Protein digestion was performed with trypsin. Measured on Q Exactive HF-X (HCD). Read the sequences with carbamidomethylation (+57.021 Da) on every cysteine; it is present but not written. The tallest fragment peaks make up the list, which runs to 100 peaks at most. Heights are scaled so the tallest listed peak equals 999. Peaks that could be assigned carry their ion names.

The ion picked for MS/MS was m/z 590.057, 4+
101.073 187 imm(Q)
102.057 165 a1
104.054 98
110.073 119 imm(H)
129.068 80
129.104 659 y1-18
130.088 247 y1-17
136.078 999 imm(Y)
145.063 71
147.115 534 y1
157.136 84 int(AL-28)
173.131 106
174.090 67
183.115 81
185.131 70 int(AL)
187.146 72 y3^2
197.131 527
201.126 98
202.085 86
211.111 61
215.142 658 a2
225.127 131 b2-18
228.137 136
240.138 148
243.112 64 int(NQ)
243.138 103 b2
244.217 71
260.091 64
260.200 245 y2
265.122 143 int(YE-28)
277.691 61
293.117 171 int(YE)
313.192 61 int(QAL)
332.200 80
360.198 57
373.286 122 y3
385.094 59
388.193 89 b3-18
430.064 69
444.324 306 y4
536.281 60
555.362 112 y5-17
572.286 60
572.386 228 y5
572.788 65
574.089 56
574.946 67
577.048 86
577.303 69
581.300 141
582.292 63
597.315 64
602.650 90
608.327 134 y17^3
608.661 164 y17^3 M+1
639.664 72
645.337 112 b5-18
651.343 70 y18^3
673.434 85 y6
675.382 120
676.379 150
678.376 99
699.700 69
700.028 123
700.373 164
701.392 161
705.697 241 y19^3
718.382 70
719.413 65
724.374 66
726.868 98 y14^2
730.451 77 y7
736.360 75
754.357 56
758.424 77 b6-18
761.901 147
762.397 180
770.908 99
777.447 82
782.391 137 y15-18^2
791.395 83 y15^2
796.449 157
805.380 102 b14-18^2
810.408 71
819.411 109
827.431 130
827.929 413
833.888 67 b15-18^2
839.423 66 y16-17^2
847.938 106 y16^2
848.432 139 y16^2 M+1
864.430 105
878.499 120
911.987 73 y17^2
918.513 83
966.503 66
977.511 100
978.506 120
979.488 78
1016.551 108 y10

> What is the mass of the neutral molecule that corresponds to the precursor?
2356.199 Da, which is the difference m/z − 1.00728 multiplied by 4.

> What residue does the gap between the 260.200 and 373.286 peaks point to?
Difference 113.086, in line with leucine or isoleucine (L/I) (residue mass 113.084).

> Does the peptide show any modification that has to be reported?
None to report.

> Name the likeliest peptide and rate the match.
ELYEKLENQGHGNDGTQALIK (99%)

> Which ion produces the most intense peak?
m/z 136.078 is labelled imm(Y), which refers to the immonium ion of tyrosine.